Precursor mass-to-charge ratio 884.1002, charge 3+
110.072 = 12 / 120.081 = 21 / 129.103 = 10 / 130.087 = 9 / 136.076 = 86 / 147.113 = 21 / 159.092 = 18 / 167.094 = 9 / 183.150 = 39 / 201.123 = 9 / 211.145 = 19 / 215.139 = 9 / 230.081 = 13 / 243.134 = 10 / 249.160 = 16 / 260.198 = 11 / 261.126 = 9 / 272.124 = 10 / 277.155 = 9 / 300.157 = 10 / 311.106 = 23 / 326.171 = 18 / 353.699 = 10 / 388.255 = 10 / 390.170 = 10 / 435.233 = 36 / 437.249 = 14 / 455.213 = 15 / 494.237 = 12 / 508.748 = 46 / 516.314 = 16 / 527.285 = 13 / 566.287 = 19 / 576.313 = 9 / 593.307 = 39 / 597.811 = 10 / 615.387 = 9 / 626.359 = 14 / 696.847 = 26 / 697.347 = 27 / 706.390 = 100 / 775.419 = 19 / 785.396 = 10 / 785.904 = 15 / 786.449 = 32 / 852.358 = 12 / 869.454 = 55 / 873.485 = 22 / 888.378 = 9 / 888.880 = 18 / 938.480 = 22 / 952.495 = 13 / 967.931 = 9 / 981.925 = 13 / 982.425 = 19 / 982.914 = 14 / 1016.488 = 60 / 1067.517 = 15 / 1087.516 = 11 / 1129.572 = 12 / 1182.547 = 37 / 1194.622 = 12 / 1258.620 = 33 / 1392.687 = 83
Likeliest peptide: H(cam)GLEVIYM(ox)IEPIDEYC(cam)VQQLK, 55%; else HGLE(cam)VIYM(ox)IEPIDEYC(cam)VQQLK, 15%; else (cam)-HGLEVIYM(ox)IEPIDEYC(cam)VQQLK, 5%; else something unlisted, 25%
Interpreted peaks (first sequence): {"706.390": "b6", "136.076": "imm(Y)", "1392.687": "y11", "1016.488": "b8", "869.454": "b7", "508.748": "b8^2", "593.307": "b5", "183.150": "int. PI-CO", "1182.547": "y9", "435.233": "b7^2", "1258.620": "b10", "697.347": "y11^2 M+1", "696.847": "y11^2", "311.106": "int. YM(ox)", "938.480": "y7", "147.113": "y1", "775.419": "y6", "211.145": "int. PI", "326.171": "int. PID", "249.160": "int. IY-CO", "516.314": "y4", "1067.517": "y8", "455.213": "int. EPID", "952.495": "b8-CH4SO", "110.072": "imm(H)", "1129.572": "b9", "1194.622": "b10-CH4SO", "494.237": "b4", "260.198": "y2", "129.103": "y1-H2O", "390.170": "int. M(ox)IE", "388.255": "y3", "243.134": "int. LE", "300.157": "int. GLE", "353.699": "b6^2", "215.139": "int. LE-CO", "261.126": "int. M(ox)I", "615.387": "y5", "167.094": "a1", "277.155": "int. IY", "130.087": "y1-NH3"}

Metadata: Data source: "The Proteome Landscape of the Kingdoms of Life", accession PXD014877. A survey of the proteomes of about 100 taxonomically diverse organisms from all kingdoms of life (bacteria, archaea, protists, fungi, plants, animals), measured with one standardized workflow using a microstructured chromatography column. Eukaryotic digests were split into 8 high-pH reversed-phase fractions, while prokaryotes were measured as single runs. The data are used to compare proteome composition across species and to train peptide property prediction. The protease here was trypsin. Data were collected with HCD fragmentation on Q Exactive.